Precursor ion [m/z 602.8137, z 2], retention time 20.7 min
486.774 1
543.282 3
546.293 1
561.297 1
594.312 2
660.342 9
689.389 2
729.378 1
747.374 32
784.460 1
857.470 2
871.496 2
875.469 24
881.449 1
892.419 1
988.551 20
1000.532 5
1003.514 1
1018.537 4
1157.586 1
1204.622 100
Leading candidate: SELKSGRLEW
Confidence in the match: 99%
Lower-ranked matches: none
Theoretical neutral mass: 1203.6248 Da
Protein match: V-type proton ATPase subunit H (ATP6V1H, Q9UI12)
Residues: 357-366
Protein's organism: Homo sapiens
Precursor neutral mass: 1203.613 Da
Stretches of unproven order: S1-E2, G6-L8
Peak annotations: p at 1204.622, y6 at 747.374, y7 at 875.469, y8 at 988.551, y5 at 660.342, b9 at 1000.532, b8 at 871.496

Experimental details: Organism(s): Homo sapiens. Digestion: none; peptides measured without protease treatment. Data were collected on Bruker Daltonics timsTOF series.